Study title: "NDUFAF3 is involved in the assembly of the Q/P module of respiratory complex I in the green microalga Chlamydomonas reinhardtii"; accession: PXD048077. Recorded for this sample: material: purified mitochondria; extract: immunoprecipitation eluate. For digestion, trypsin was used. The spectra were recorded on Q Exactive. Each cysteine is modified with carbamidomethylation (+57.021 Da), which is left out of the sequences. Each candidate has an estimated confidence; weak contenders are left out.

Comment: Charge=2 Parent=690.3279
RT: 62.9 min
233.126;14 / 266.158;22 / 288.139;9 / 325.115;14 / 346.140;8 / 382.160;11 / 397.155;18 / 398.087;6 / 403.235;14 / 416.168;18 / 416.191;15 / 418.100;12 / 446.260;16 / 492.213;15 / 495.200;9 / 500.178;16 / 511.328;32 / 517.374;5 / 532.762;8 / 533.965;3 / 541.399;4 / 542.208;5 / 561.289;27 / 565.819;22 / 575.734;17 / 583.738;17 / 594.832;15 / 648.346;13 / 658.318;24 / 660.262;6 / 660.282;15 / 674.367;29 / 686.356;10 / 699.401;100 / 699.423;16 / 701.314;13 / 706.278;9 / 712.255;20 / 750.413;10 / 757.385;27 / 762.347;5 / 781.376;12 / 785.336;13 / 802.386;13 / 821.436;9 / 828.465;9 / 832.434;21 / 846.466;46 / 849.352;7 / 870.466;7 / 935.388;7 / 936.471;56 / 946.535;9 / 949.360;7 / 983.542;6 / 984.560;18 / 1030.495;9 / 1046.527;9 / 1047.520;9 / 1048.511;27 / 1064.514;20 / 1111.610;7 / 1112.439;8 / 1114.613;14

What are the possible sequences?
EWQDFLDVAEK [0.99]

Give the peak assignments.
446.26: y4
561.29: y5
674.37: y6
821.44: y7
936.47: y8
1064.51: y9
532.76: y9++
706.28: b5
1046.53: y9-H2O
288.14: a2
416.19: a3

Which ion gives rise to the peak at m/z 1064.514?
m/z 1064.514 = y9; the last 9 residues (QDFLDVAEK), charge 1+.

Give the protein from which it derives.
Mitochondrial NADH:ubiquinone oxidoreductase 16 kDa subunit (CHLRE_08g378050v5, Q6QAY0), residues 24 to 34.

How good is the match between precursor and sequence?
The expected m/z is 690.3275, making the error +0.5 ppm.

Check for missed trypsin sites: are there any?
Zero missed sites.